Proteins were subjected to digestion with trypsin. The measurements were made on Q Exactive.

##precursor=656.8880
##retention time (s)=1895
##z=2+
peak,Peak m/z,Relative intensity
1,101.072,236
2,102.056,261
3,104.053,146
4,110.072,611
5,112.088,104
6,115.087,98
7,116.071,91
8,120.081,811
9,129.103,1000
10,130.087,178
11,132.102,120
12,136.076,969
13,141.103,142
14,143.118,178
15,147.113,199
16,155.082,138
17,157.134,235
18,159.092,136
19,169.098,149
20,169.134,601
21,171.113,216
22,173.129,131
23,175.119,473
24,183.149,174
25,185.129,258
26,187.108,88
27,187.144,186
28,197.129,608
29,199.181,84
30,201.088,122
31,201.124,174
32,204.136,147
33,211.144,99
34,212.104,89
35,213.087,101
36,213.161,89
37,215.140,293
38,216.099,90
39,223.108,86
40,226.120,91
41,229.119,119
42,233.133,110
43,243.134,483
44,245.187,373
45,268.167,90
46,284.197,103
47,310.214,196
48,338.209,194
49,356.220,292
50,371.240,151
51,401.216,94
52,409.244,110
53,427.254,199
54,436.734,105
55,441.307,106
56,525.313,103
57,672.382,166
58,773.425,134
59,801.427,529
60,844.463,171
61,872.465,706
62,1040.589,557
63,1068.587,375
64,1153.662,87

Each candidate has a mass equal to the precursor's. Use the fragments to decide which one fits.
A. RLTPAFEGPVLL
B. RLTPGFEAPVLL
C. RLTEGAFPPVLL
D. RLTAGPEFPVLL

Answer: B

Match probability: 0.99
Peak assignments:
| m/z | ion |
|---|---|
| 102.056 | immonium E |
| 112.088 | immonium R-NH3 |
| 120.081 | immonium F |
| 132.102 | y1 |
| 245.187 | y2 |
| 268.167 | int. APV |
| 310.214 | int. PVL |
| 371.240 | b3 |
| 401.216 | b7++ |
| 436.734 | b8++ |
| 441.307 | y4 |
| 525.313 | b5 |
| 672.382 | b6 |
| 801.427 | b7 |
| 844.463 | a8 |
| 872.465 | b8 |
| 1040.589 | a10 |
| 1068.587 | b10 |